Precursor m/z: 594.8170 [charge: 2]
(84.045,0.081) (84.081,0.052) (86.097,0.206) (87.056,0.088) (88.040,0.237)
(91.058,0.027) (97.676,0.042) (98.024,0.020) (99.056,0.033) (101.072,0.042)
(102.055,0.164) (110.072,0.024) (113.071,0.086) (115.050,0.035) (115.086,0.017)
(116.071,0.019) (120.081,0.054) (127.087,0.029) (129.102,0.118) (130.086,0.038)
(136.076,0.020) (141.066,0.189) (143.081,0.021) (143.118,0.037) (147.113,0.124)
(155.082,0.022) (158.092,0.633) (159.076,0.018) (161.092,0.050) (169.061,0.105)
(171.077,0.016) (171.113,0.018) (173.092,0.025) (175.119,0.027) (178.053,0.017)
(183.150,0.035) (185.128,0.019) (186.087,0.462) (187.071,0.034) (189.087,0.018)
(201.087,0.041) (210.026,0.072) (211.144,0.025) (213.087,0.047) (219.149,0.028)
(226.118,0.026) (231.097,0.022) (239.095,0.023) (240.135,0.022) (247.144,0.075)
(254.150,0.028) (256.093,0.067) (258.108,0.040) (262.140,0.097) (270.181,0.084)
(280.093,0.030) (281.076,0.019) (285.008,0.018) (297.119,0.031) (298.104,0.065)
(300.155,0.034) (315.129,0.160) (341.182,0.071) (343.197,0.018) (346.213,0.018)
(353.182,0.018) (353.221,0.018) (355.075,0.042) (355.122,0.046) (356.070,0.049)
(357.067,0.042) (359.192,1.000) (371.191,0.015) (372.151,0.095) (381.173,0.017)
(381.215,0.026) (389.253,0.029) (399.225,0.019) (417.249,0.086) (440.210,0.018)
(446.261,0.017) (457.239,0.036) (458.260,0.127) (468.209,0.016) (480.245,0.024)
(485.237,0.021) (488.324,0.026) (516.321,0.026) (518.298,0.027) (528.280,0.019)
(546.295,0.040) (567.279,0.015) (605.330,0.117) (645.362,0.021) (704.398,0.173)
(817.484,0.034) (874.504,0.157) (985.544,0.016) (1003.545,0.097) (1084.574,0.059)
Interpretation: NAEGIVFVPDK (confidence 99%)
Chemical formula: C54H85N13O17
Precursor error: +0.7 ppm
Intensity explained: 76%
Bond coverage: 9 of 10
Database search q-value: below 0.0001
Source protein: Uncharacterized protein (LtaPh_3634700, A0A640KUV3)
Residues: 49-59
Taxon: Leishmania tarentolae
Order not shown by the fragments: N1-A2
Fragment matches:
E-H2O immonium 84.045
K-NH3 immonium 84.081
L/I immonium 86.097
a1 87.056
D immonium 88.040
E immonium 102.055
F immonium 120.081
y1-H2O 129.102
y1-NH3 130.086
internal-GI-CO 143.118
y1 147.113
a2 158.092
internal-EG-CO 159.076
b2-NH3 169.061
internal-GI 171.113
internal-AE-CO 173.092
b2 186.087
internal-EG 187.071
internal-AE 201.087
internal-PD 213.087
internal-VF-CO 219.149
internal-VF 247.144
internal-AEG 258.108
y2 262.140
internal-GIV 270.181
b3-H2O 297.119
b3-NH3 298.104
internal-EGI 300.155
b3 315.129
y3-H2O 341.182
internal-VFV 346.213
b4-NH3 355.122
y3 359.192
internal-AEGI 371.191
b4 372.151
internal-EGIV 399.225
internal-GIVF 417.249
a5 457.239
y4 458.260
b5-NH3 468.209
b5 485.237
b6-NH3 567.279
y5 605.330
y6 704.398
y7 817.484
y8 874.504
y9-H2O 985.544
y9 1003.545

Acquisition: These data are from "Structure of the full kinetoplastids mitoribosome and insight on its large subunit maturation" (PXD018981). The study's record names Leishmania tarentolae and Trypanosoma cruzi cruzi. Protein digestion was performed with trypsin. Which instrument and fragmentation? Q Exactive and HCD.